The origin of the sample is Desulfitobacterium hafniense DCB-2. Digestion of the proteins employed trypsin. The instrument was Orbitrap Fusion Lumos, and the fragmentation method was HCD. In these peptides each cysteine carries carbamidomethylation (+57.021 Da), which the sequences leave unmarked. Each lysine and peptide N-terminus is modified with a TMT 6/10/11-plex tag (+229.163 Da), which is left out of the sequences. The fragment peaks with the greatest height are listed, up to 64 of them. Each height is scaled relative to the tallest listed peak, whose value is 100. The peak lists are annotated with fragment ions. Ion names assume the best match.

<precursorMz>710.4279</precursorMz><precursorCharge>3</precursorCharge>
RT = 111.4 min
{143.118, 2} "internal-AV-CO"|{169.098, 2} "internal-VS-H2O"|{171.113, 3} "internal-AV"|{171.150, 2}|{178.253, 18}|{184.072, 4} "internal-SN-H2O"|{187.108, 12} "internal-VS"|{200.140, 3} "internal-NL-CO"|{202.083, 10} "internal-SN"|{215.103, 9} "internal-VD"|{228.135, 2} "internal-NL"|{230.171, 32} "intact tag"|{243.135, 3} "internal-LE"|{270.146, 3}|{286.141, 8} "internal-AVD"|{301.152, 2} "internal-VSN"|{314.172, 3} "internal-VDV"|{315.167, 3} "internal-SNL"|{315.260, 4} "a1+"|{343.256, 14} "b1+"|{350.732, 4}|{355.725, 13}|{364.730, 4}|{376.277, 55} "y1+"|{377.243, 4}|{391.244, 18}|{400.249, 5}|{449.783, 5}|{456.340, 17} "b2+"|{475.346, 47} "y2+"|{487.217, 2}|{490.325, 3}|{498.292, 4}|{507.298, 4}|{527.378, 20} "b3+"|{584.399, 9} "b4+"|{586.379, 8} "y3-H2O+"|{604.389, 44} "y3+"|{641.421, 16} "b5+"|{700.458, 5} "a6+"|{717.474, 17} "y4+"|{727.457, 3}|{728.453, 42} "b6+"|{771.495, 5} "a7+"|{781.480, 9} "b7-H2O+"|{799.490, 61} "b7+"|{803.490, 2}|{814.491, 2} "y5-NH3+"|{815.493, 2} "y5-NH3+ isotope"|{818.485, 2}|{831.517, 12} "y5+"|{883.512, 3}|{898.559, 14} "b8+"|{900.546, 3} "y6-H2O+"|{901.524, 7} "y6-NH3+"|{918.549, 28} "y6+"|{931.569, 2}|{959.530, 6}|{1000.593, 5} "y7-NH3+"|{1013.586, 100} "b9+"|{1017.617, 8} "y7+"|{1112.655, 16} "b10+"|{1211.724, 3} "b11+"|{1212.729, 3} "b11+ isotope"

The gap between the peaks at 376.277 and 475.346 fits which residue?
A gap of 99.069 fits valine (V), residue mass 99.068.

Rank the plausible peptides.
LLAGGSAVDVVSNLEVK
Chance of being right: 99%

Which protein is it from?
Valine--tRNA ligase (valS, B8FVG4), residues 775 to 791.

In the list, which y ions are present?
y1, y2, y3, y4, y5, y6 and y7.

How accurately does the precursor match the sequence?
Error in ppm: +5.1 (calculated m/z 710.4242).

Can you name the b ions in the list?
b1, b2, b3, b4, b5, b6, b7, b8, b9, b10 and b11.